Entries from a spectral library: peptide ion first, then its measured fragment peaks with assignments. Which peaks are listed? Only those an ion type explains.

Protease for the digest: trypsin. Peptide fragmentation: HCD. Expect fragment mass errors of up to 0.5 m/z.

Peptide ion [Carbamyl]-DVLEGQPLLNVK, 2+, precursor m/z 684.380
129.1[103] (y(1)-H2O); 130.1[116] (y(1)-NH3); 147.1[134] (y(1)); 159.1[100] (b(1));
228.2[135] (y(2)-H2O); 230.1[121] (a(2)); 246.2[108] (y(2)); 258.1[1000] (b(2));
342.3[121] (y(6)^2 or y(3)-H2O); 343.2[210] (a(3) or y(3)-NH3); 360.2[353] (y(3)); 361.2[59] (y(3) 13C);
371.2[339] (b(3)); 372.2[77] (b(3) 13C); 456.3[58] (y(4)-NH3); 473.4[292] (y(4));
474.3[96] (y(4) 13C); 500.2[52] (b(4)); 557.3[53] (b(5)); 793.5[49] (y(7)-H2O);
868.7[319] (y(8)); 869.6[125] (y(8) 13C); 997.7[278] (y(9)); 998.7[176] (y(9) 13C);
1110.8[73] (y(10))
Est. probability: 90%